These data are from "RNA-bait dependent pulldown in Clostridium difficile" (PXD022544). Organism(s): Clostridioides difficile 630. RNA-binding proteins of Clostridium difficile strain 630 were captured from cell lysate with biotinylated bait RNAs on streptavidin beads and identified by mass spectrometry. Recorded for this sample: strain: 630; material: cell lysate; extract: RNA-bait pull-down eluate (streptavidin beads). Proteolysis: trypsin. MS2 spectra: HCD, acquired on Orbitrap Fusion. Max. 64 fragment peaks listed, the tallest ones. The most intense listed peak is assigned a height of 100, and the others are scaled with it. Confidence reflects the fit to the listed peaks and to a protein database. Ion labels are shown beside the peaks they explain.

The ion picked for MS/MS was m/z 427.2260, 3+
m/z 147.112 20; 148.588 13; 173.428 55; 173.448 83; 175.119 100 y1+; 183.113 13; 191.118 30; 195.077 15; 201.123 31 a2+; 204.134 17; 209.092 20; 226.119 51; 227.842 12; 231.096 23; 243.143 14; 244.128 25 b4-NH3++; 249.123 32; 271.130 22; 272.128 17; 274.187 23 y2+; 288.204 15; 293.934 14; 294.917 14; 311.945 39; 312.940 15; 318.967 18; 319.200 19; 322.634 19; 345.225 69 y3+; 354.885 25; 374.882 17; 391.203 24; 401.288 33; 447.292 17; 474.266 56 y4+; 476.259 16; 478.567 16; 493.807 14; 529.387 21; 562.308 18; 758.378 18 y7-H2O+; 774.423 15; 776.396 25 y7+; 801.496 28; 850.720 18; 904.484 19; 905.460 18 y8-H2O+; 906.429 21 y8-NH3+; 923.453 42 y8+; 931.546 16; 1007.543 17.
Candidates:
1) LDKFSNTEAVR - confident, 99%
PTMs: none | Formula: C55H90N16O19 | Calculated mass: 1278.6568 Da | Precursor mass error: -0.5 ppm | Matched intensity: 32% | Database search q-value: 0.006 | Source protein: Carbamoyl phosphate synthase small chain (carA, Q181J1) | Order taken from the database: L1-K3, S5-T7